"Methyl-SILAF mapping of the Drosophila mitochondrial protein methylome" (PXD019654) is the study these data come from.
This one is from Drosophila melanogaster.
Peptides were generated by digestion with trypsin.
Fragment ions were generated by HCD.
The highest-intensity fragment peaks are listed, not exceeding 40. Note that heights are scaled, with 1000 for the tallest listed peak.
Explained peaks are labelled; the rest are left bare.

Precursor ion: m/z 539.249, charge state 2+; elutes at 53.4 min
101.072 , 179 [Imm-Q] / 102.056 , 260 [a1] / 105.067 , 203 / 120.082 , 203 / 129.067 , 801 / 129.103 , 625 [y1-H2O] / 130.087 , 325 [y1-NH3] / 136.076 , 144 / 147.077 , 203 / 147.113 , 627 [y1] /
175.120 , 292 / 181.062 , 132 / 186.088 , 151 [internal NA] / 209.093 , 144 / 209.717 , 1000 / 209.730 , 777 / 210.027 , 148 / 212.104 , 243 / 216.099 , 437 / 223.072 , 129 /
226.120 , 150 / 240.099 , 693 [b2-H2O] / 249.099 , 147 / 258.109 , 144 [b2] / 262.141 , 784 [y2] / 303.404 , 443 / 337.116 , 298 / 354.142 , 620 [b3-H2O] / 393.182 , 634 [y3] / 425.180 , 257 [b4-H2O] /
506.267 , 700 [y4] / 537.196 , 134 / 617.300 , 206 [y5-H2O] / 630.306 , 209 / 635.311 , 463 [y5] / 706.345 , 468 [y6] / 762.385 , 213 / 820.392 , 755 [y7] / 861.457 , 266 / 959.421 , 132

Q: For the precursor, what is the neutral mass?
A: Result 1076.483 Da; calc: (m/z − 1.00728) × 2.

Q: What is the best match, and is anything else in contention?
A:
- EQNAELMDK - high